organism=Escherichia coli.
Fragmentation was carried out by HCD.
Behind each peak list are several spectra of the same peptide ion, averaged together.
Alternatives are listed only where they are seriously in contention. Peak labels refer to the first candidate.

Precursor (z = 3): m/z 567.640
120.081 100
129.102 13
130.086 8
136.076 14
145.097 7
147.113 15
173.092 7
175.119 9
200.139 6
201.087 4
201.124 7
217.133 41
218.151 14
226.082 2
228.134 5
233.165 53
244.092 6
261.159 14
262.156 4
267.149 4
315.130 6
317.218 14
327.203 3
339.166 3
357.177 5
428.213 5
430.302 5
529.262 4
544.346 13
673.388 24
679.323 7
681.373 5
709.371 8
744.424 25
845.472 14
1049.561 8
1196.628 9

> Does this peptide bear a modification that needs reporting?
None to report.

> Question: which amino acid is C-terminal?
Lysine, i.e. K.

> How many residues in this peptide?
15 residues in total.

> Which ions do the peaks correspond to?
  147.113 y1
  218.151 y2
  317.218 y3
  430.302 y4
  544.346 y5
  673.388 y6
  744.424 y7
  845.472 y8
  1049.561 y10
  1196.628 y11
  261.159 b2
  709.371 b6
  129.102 y1-H2O
  130.086 y1-NH3
  200.139 y2-H2O
  201.124 y2-NH3
  233.165 a2
  681.373 a6
  145.097 int(TA-CO)
  173.092 int(TA)
  201.087 int(AE)
  226.082 int(EN-H2O)
  228.134 int(NI)
  244.092 int(EN)
  315.130 int(AEN)
  327.203 int(NIV)
  339.166 int(ENI-H2O)
  357.177 int(ENI)
  428.213 int(AENI)
  120.081 Imm-F

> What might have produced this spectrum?
LFPFFGFTAENIVAK
Reliability: 99%
Other possibilities: none in contention